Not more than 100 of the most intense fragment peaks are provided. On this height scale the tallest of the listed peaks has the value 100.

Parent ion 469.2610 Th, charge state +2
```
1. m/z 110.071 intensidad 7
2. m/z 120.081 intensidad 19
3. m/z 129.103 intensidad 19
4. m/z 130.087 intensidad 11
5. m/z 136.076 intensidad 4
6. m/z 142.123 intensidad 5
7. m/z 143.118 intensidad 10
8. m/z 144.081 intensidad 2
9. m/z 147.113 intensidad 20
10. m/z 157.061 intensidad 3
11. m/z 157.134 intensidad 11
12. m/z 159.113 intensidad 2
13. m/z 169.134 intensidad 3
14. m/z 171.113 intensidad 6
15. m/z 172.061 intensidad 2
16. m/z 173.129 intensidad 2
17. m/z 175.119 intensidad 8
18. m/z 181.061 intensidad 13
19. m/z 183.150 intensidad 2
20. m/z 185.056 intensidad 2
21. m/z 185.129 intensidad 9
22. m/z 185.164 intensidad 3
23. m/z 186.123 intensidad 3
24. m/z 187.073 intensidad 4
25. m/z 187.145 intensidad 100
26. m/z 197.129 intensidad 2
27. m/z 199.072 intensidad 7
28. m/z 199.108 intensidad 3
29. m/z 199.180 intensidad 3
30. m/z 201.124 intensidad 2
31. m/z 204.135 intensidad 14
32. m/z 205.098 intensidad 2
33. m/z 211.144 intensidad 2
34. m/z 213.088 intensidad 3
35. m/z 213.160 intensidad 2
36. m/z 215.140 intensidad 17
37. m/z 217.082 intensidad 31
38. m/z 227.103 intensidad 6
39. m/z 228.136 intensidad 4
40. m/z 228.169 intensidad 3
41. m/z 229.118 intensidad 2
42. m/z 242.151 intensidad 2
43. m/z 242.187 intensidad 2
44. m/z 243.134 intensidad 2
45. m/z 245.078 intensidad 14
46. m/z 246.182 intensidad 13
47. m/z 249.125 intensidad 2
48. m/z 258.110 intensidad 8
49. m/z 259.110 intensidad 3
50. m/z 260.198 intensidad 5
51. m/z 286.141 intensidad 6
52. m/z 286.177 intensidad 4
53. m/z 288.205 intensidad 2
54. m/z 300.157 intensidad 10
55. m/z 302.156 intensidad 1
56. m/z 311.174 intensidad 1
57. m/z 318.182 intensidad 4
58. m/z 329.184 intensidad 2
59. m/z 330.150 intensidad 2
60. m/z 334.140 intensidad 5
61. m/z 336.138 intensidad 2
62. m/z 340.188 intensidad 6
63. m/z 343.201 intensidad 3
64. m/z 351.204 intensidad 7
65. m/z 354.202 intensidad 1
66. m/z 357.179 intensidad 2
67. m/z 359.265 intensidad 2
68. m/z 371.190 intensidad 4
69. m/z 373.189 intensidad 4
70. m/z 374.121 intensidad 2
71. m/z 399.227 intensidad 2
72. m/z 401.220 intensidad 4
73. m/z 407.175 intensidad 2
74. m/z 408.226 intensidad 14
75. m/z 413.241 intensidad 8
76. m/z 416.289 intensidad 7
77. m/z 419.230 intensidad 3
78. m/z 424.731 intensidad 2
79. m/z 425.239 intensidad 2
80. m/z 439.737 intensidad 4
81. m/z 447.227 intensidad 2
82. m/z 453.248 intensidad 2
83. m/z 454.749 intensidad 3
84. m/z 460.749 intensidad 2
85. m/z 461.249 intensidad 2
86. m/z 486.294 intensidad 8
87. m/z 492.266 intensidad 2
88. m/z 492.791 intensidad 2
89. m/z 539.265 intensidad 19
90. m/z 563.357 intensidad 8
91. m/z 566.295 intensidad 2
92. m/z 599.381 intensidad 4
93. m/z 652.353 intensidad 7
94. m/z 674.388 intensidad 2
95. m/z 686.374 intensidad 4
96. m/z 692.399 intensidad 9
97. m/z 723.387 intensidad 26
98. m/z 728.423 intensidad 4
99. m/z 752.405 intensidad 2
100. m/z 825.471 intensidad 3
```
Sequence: TLAIMGFGK
Certainty: 0.65
Competing matches: TIAIMGFGK, 0.30
Mass alone cannot separate the I and L versions.
Observed mass: 936.507 Da
Fragment assignments (first sequence): 147.113: y1+ | 204.135: y2+ | 351.204: y3+ | 408.226: y4+ | 539.265: y5+ | 652.353: y6+ | 723.387: y7+ | 215.140: b2+ | 286.177: b3+ | 129.103: y1-H2O+ | 130.087: y1-NH3+ | 186.123: y2-H2O+ | 197.129: b2-H2O+ | 187.145: a2+ | 460.749: precursor-NH3++ | 157.134: internal LA-CO | 185.129: internal LA | 205.098: internal GF | 302.156: internal IMG | 336.138: internal MGF | 373.189: internal AIMG | 120.081: immonium F

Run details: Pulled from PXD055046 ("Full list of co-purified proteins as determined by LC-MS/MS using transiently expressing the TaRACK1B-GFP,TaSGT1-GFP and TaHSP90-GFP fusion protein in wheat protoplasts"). The sample comes from Triticum aestivum. Protoplasts harvested 16 h after transfection, lysed, immunoprecipitated on beads, glycine elution; SDS lysis, overnight trypsin digestion, C18 desalting; nanoLC (Easy nLC) Q Exactive LC-MS/MS, data-dependent acquisition. Experimental condition: material: protoplasts; genotype: transient expression of TaSGT1-GFP; treatment: bait TaSGT1-GFP; time: 16 h after transfection; extract: immunoprecipitation eluate. The proteins had been digested by trypsin. Fragmented using HCD.